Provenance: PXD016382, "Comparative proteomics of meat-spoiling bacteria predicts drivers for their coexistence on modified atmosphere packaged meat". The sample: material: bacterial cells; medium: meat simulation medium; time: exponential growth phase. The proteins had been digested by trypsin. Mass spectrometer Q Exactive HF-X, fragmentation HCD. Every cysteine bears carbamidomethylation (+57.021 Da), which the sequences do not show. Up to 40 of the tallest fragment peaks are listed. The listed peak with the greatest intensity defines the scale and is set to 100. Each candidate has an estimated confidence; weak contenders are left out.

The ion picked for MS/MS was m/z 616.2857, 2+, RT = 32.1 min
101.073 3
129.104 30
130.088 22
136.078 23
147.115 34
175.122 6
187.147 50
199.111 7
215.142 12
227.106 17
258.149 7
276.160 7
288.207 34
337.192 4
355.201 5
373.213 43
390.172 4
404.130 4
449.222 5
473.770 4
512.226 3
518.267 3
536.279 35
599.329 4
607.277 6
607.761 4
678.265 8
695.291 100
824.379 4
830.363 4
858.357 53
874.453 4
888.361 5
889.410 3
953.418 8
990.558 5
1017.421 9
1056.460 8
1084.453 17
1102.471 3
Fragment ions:
129.10 y1-H2O
130.09 y1-NH3
136.08 Y immonium
147.12 y1
199.11 internal PE-CO
227.11 internal PE
258.15 y2-H2O
276.16 y2
355.20 y3-H2O
373.21 y3
390.17 internal YPE
449.22 b3
518.27 y4-H2O
536.28 y4
607.28 parent-NH3++
678.27 b5-NH3
695.29 b5
830.36 a6
858.36 b6
1056.46 a8
1084.45 b8
Potential peptides:
* RYEMDYPEK picked at isotope +1 (0.90)
Modified residues: none | Elemental formula: C54H79N13O18S | Theoretical neutral mass: 1229.5387 Da | Intensity explained: 72% | Backbone bonds with an ion: 5 of 8 | Residues whose order the peaks leave open: R1-E3, M4-D5